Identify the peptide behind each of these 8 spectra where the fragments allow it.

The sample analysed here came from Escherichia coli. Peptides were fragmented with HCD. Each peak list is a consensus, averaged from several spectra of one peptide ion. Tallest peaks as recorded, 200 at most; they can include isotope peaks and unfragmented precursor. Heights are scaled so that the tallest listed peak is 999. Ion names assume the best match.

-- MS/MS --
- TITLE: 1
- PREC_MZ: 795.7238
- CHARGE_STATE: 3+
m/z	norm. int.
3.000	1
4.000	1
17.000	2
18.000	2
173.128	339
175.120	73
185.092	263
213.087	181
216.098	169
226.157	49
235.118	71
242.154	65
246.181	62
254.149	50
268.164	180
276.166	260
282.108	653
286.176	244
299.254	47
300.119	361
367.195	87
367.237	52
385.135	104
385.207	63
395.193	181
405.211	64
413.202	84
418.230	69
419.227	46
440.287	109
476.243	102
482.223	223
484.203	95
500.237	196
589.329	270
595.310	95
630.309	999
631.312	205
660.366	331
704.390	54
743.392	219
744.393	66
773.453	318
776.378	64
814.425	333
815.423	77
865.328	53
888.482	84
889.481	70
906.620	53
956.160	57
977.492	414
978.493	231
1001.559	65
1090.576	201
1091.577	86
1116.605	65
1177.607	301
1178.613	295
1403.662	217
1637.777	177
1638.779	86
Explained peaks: 175.120 -> y1 | 268.164 -> b3-H2O | 276.166 -> y2 | 286.176 -> b3 | 367.237 -> b4-H2O | 385.207 -> ALAE internal | 405.211 -> y3 | 476.243 -> y4 | 589.329 -> y5 | 660.366 -> y6 | 773.453 -> y7 | 888.482 -> y8 | 889.481 -> y8 iso1 | 1001.559 -> y9 | 1116.605 -> y10 | 1403.662 -> y13 | 1637.777 -> y15 | 1638.779 -> y15 iso1
Proposed sequence: IATVTN[Deamidated]FPHGN[Deamidated]DDIDIALAETR (0.99)
Protein match: Deoxyribose-phosphate aldolase (deoC, P0A6L0); Organism: Escherichia coli; Order taken from the database: I1-T3, V4-F7, P8-H9, G10-D12

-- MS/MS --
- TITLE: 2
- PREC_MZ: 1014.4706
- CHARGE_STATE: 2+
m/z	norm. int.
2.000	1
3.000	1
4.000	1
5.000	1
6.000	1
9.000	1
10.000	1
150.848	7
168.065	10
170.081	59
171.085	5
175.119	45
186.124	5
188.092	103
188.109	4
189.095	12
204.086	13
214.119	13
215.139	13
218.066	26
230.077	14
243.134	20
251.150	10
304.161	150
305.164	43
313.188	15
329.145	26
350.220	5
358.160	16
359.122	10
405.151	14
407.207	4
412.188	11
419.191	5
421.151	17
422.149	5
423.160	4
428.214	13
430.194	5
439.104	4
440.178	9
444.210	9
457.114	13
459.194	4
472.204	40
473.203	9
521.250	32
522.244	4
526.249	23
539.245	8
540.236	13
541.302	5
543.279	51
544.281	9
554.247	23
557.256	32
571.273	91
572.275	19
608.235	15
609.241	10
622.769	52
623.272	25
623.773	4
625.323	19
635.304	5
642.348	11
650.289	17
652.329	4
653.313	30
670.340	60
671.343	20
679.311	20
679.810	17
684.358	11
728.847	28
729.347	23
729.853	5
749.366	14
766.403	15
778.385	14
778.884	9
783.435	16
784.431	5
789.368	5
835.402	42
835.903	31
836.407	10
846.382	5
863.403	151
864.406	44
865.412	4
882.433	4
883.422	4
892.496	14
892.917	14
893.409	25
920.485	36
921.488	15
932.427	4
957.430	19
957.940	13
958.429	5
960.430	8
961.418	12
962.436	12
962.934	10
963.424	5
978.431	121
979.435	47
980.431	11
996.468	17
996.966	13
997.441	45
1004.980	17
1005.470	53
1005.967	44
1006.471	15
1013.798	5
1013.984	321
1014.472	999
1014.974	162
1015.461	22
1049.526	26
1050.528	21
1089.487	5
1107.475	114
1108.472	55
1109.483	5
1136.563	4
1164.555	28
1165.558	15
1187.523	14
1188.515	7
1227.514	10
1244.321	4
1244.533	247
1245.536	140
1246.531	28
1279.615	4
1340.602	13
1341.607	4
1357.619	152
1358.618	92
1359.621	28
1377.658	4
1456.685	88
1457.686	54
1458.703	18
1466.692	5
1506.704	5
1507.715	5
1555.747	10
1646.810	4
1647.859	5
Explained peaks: 175.119 -> y1 | 186.124 -> NV-CO internal | 214.119 -> NV internal | 215.139 -> a2 | 230.077 -> N[Deamidated]N internal | 243.134 -> b2 | 251.150 -> IH internal | 329.145 -> N[Deamidated]NV internal | 350.220 -> VIH internal | 358.160 -> b3 | 359.122 -> EN[Deamidated]N internal | 407.207 -> y3 | 521.250 -> y4 | 622.769 -> y10²⁺ | 623.272 -> y10²⁺ iso1 | 623.773 -> y10²⁺ iso2 | 650.289 -> y5 | 653.313 -> b6-H2O | 679.311 -> y11²⁺ | 679.810 -> y11²⁺ iso1 | 728.847 -> y12²⁺ | 729.347 -> y12²⁺ iso1 | 729.853 -> y12²⁺ iso2 | 749.366 -> y6 | 766.403 -> b7-H2O | 778.385 -> y13²⁺ | 778.884 -> y13²⁺ iso1 | 846.382 -> y7-NH3 | 863.403 -> y7 | 864.406 -> y7 iso1 | 865.412 -> y7 iso2 | 893.409 -> y15²⁺ | 978.431 -> y8 | 979.435 -> y8 iso1 | 980.431 -> y8 iso2 | 1005.470 -> prec-H2O²⁺ | 1005.967 -> prec-H2O²⁺ iso1 | 1006.471 -> prec-H2O²⁺ iso2 | 1014.472 -> prec²⁺ | 1014.974 -> prec²⁺ iso1 | 1015.461 -> prec²⁺ iso2 | 1107.475 -> y9 | 1108.472 -> y9 iso1 | 1109.483 -> y9 iso2 | 1227.514 -> y10-NH3 | 1244.533 -> y10 | 1245.536 -> y10 iso1 | 1246.531 -> y10 iso2 | 1340.602 -> y11-NH3 | 1341.607 -> y11-NH3 iso1 | 1357.619 -> y11 | 1358.618 -> y11 iso1 | 1359.621 -> y11 iso2 | 1456.685 -> y12 | 1457.686 -> y12 iso1 | 1458.703 -> y12 iso2 | 1555.747 -> y13
Proposed sequence: IEDN[Deamidated]VVIHEN[Deamidated]NVENMTR (0.95)
Protein match: Xaa-Pro dipeptidase (pepQ, P21165); Organism: Escherichia coli; Order taken from the database: I1-E2, M15-T16

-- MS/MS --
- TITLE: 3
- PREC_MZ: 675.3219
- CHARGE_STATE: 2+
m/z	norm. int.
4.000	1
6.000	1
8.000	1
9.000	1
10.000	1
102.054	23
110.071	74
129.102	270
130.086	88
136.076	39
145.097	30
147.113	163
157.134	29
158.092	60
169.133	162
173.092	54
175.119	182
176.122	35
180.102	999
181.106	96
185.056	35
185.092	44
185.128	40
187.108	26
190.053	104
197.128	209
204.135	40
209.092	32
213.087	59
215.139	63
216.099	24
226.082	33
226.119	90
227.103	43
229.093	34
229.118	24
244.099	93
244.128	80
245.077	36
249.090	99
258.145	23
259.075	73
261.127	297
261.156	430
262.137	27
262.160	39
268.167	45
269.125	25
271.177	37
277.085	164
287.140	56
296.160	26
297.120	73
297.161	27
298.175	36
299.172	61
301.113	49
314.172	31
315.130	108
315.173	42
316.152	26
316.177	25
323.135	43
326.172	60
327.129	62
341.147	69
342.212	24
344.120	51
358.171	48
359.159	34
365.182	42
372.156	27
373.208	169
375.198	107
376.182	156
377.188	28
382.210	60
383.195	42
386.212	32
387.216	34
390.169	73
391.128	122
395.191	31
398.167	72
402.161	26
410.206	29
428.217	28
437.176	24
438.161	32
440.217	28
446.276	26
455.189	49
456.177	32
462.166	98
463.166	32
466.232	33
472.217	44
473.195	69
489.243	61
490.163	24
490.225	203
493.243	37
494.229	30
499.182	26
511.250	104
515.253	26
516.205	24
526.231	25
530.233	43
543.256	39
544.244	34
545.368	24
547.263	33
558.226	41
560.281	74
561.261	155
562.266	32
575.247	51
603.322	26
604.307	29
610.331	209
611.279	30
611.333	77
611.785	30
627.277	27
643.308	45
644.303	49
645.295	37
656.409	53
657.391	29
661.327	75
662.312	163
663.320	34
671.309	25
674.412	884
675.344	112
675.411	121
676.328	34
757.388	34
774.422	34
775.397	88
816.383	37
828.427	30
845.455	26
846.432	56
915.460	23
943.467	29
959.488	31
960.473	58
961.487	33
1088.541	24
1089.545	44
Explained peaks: 102.054 -> E immonium | 129.102 -> y1-H2O | 130.086 -> y1-NH3 | 147.113 -> y1 | 197.128 -> b2-CH4SO | 244.128 -> y2-NH3 | 261.127 -> b2 | 261.156 -> y2 | 262.160 -> y2 iso1 | 269.125 -> TAN-H2O internal | 287.140 -> TAN internal | 297.120 -> ENA-H2O internal | 299.172 -> NAL internal | 301.113 -> ANN[Deamidated] internal | 315.130 -> ENA internal | 326.172 -> b3-CH4SO | 344.120 -> NN[Deamidated]N internal | 358.171 -> y3-H2O | 359.159 -> y3-NH3 | 372.156 -> b3-H2O | 376.182 -> y3 | 377.188 -> y3 iso1 | 390.169 -> b3 | 391.128 -> M[Oxidation]EN internal | 402.161 -> TANN[Deamidated] internal | 428.217 -> ENAL internal | 440.217 -> b4-CH4SO | 462.166 -> M[Oxidation]ENA internal | 463.166 -> M[Oxidation]ENA internal iso1 | 472.217 -> y4-H2O | 473.195 -> y4-NH3 | 490.225 -> y4 | 511.250 -> b5-CH4SO | 547.263 -> a5 | 558.226 -> b5-NH3 | 561.261 -> y5 | 562.266 -> y5 iso1 | 575.247 -> b5 | 644.303 -> y6-H2O | 662.312 -> y6 | 663.320 -> y6 iso1 | 671.309 -> b6-NH3 | 757.388 -> y7-H2O | 775.397 -> y7 | 828.427 -> y8-H2O | 846.432 -> y8 | 960.473 -> y9 | 961.487 -> y9 iso1
Proposed sequence: IM[Oxidation]ENALTANN[Deamidated]NK (0.85); IM[Oxidation]ENALTANNN[Deamidated]K (0.05); IM[Oxidation]ENALTAN[Deamidated]NNK (0.05)
Protein match: D-xylose-binding periplasmic protein (xylF, P37387); Organism: Escherichia coli; Order taken from the database: I1-M2

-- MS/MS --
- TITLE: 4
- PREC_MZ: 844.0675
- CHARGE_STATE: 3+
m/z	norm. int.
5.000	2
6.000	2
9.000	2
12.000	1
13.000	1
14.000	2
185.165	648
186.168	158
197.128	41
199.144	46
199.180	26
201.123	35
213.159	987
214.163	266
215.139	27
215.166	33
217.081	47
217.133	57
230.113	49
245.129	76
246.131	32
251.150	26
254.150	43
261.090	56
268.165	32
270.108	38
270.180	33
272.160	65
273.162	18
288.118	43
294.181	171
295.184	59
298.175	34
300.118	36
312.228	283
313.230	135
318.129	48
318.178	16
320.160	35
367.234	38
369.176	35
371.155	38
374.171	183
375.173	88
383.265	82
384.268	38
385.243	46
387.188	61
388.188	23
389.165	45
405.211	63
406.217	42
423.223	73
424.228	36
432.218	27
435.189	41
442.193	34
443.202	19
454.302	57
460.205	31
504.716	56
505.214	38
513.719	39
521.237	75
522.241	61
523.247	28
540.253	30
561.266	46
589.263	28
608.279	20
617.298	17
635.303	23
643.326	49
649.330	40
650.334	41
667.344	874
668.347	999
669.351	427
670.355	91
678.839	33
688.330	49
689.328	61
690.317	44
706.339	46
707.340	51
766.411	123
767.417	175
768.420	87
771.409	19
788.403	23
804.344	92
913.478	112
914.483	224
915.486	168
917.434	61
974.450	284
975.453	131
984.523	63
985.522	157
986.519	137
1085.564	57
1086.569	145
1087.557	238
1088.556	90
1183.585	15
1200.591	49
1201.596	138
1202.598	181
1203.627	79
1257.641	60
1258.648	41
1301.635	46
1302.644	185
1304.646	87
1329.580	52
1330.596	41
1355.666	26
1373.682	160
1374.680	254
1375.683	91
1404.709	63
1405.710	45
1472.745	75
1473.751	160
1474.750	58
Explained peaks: 251.150 -> b2 | 432.218 -> y3 | 561.266 -> y4 | 690.317 -> y5 | 804.344 -> y6 | 917.434 -> y7 | 974.450 -> y8 | 975.453 -> y8 iso1 | 1087.557 -> y9 | 1088.556 -> y9 iso1 | 1183.585 -> y10-NH3 | 1257.641 -> y11 | 1258.648 -> y11 iso1 | 1404.709 -> y12 | 1405.710 -> y12 iso1
Proposed sequence: IHN[Deamidated]GDMQQ[Deamidated]TVFGILGINEEEQR (0.45); IHN[Deamidated]GDMQ[Deamidated]QTVFGILGINEEEQR (0.45)
Protein match: Aspartate--tRNA ligase (aspS, P21889); Organism: Escherichia coli

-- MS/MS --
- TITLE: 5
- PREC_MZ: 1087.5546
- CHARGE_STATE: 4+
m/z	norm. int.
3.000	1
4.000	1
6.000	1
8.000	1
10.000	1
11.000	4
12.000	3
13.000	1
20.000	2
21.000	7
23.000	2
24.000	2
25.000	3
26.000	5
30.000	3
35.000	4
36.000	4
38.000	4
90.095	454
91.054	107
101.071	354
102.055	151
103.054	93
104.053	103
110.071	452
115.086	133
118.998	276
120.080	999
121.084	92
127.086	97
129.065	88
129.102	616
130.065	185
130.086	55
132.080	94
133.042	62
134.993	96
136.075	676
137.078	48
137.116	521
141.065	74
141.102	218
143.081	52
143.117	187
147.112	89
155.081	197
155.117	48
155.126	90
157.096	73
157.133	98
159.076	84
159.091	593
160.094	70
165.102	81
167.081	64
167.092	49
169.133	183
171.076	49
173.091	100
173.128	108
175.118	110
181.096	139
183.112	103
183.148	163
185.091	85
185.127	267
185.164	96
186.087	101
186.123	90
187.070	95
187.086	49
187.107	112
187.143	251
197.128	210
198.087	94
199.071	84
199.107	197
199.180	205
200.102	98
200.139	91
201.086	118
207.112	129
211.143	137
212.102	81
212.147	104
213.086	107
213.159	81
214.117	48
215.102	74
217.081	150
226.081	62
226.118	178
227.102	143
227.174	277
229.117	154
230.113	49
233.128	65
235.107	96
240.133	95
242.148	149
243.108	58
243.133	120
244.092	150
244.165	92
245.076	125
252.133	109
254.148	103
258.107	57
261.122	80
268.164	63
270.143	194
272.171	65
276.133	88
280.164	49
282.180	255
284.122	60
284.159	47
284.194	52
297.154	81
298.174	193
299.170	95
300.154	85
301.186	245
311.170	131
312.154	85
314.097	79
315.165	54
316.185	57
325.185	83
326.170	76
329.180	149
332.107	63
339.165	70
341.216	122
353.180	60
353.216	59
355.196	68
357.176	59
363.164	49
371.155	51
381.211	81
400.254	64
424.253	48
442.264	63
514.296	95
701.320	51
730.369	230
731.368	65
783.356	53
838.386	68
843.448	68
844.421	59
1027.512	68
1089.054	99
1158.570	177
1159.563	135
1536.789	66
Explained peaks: 101.071 -> Q immonium | 102.055 -> E immonium | 120.080 -> F immonium | 121.084 -> F immonium iso1 | 129.102 -> y1-H2O | 130.086 -> y1-NH3 | 136.075 -> Y immonium | 137.078 -> Y immonium iso1 | 147.112 -> y1 | 159.091 -> W immonium | 160.094 -> W immonium iso1 | 199.180 -> a2 | 227.174 -> b2 | 243.108 -> QGG internal | 244.165 -> y2 | 252.133 -> TPA-H2O internal | 254.148 -> VGP internal | 270.143 -> TPA internal | 280.164 -> PSL-H2O internal | 282.180 -> LAP internal | 284.159 -> y3-NH3 | 297.154 -> NSI-H2O internal | 298.174 -> PSL internal | 301.186 -> y3 | 315.165 -> NSI internal | 357.176 -> y7-NH3²⁺ | 400.254 -> y4 | 514.296 -> y5 | 730.369 -> y7 | 731.368 -> y7 iso1 | 843.448 -> y8 | 1158.570 -> y12 | 1159.563 -> y12 iso1
Proposed sequence: ILIN[Deamidated]TPASQGGIGDLYNFKLAPSLTLGCGSWGGNSISENVGPK (0.40); ILINTPASQGGIGDLYN[Deamidated]FKLAPSLTLGCGSWGGNSISENVGPK (0.20)

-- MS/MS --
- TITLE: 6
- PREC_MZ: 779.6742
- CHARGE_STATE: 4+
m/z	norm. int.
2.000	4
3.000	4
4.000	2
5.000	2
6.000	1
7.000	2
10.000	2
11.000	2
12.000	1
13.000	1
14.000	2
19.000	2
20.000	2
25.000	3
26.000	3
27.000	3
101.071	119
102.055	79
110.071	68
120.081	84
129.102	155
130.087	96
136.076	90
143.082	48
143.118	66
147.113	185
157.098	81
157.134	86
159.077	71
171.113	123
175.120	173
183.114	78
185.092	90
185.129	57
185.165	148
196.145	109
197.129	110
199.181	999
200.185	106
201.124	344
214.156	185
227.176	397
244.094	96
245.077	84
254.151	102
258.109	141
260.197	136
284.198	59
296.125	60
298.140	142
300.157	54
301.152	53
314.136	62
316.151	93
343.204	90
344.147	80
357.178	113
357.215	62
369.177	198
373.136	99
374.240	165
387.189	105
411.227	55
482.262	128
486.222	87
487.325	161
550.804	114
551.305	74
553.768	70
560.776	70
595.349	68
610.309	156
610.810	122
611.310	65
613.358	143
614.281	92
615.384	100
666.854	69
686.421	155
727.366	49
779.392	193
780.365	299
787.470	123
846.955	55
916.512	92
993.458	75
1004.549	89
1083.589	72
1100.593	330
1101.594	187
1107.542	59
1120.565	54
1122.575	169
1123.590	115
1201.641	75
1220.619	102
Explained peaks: 101.071 -> Q immonium | 102.055 -> E immonium | 129.102 -> y1-H2O | 130.087 -> y1-NH3 | 143.082 -> AA internal | 143.118 -> VA-CO internal | 147.113 -> y1 | 157.098 -> PS-CO internal | 157.134 -> AI-CO internal | 159.077 -> SA internal | 171.113 -> VA internal | 183.114 -> LS-H2O internal | 185.092 -> PS internal | 185.129 -> AI internal | 199.181 -> a2 | 200.185 -> a2 iso1 | 201.124 -> LS internal | 227.176 -> b2 | 258.109 -> AAD internal | 260.197 -> y2 | 284.198 -> LVA internal | 296.125 -> PSE-H2O internal | 298.140 -> DLS-H2O internal | 300.157 -> ADL internal | 301.152 -> TAQ internal | 314.136 -> PSE internal | 316.151 -> DLS internal | 357.178 -> VAAD internal | 357.215 -> y3-NH3 | 374.240 -> y3 | 387.189 -> DLSA internal | 486.222 -> PSETA internal | 487.325 -> y4 | 550.804 -> y10²⁺ | 551.305 -> y10²⁺ iso1 | 595.349 -> b6-H2O | 613.358 -> b6 | 614.281 -> PSETAQ internal | 615.384 -> y5 | 686.421 -> y6 | 787.470 -> y7 | 916.512 -> y8 | 1100.593 -> y10 | 1101.594 -> y10 iso1 | 1201.641 -> y11
Proposed sequence: IIDLSAIQDEVILVAADLTPSETAQLNLK + a sodium ion in place of a proton (+21.982 Da) (site open) (0.90)
Protein match: Phosphoenolpyruvate-protein phosphotransferase (ptsI, P08839); Organism: Escherichia coli

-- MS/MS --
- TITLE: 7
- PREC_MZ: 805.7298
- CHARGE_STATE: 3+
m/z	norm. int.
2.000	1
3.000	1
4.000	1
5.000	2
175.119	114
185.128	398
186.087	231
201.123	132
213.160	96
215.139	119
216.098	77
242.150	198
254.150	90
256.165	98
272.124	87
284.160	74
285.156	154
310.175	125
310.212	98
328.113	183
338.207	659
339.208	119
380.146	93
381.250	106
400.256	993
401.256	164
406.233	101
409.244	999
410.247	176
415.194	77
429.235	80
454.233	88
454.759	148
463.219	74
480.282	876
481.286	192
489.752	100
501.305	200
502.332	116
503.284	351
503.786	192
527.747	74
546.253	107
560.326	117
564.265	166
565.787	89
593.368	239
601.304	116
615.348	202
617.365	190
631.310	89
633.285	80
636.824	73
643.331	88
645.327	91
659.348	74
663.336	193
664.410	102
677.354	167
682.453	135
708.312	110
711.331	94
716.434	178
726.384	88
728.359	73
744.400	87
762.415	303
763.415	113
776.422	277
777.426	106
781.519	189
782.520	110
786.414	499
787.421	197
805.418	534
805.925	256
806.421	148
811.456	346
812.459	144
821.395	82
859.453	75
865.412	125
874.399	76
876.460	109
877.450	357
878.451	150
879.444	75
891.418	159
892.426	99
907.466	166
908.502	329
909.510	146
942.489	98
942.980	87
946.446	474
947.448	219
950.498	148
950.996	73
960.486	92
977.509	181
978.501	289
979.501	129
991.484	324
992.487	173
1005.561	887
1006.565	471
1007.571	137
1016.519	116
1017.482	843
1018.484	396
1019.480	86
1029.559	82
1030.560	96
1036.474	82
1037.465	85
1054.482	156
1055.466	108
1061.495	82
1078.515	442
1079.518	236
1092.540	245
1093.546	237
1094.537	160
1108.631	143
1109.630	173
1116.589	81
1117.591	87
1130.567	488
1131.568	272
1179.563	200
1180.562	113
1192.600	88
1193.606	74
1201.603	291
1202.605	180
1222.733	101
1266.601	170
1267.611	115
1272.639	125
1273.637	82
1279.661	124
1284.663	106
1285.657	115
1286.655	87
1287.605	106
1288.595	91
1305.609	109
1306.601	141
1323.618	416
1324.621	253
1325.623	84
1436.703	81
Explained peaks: 185.128 -> b2 | 242.150 -> y5-H2O²⁺ | 254.150 -> PGV internal | 380.146 -> YDT internal | 400.256 -> y4 | 401.256 -> y4 iso1 | 429.235 -> DTLV internal | 463.219 -> b4 | 501.305 -> y5 | 546.253 -> b5-H2O | 564.265 -> b5 | 615.348 -> y6 | 659.348 -> b6-H2O | 677.354 -> b6 | 744.400 -> y7-H2O | 762.415 -> y7 | 763.415 -> y7 iso1 | 776.422 -> b7 | 777.426 -> b7 iso1 | 877.450 -> y8 | 878.451 -> y8 iso1 | 879.444 -> y8 iso2 | 907.466 -> b8 | 950.498 -> a9 | 960.486 -> b9-H2O | 978.501 -> b9 | 979.501 -> b9 iso1 | 1061.495 -> y10-H2O | 1306.601 -> y13-H2O
Proposed sequence: IAYDTLVMALGSTSN[Deamidated]DFNTPGVK (0.99)
Protein match: Type II NADH:quinone oxidoreductase (ndh, P00393); Organism: Escherichia coli; Order taken from the database: I1-A2, Y3-D4, L10-N15, P20-K23

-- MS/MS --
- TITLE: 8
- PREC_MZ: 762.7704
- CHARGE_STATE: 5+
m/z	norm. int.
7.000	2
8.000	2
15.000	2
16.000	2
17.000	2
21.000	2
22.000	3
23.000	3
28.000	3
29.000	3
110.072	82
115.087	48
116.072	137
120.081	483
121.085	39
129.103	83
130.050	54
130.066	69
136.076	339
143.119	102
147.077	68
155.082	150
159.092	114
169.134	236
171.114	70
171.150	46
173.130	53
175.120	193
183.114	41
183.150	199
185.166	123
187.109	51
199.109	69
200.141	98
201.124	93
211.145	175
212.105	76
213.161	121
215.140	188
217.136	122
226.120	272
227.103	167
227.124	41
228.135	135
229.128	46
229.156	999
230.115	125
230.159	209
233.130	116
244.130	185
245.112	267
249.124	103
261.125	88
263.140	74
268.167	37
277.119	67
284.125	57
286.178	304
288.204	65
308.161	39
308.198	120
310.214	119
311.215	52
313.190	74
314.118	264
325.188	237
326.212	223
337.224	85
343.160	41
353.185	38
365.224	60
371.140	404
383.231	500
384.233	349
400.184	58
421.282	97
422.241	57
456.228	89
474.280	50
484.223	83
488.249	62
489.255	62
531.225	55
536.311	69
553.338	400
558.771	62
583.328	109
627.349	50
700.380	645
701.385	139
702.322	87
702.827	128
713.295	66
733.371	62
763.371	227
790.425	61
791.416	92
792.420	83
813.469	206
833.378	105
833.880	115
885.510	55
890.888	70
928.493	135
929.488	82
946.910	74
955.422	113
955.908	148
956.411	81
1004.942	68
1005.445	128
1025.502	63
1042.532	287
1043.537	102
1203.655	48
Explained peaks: 110.072 -> H immonium | 120.081 -> F immonium | 121.085 -> F immonium iso1 | 175.120 -> y1 | 313.190 -> b3 | 456.228 -> y4 | 558.771 -> y11²⁺ | 702.322 -> y14²⁺ | 702.827 -> y14²⁺ iso1 | 833.378 -> y16²⁺ | 833.880 -> y16²⁺ iso1 | 890.888 -> y17²⁺ | 946.910 -> y18-NH3²⁺ | 955.422 -> y18²⁺ | 955.908 -> y18²⁺ iso1 | 956.411 -> y18²⁺ iso2 | 1004.942 -> y19²⁺ | 1005.445 -> y19²⁺ iso1
Proposed sequence: IAQMIFVPVVQAEFN[Deamidated]LVEDFDATDRGEGGFGHSGR (0.90)
Protein match: Deoxyuridine 5'-triphosphate nucleotidohydrolase (dut, P06968); Organism: Escherichia coli; Order taken from the database: I1-Q3, M4-L16, F20-D21, A22-D24, R25-G31, H32-G34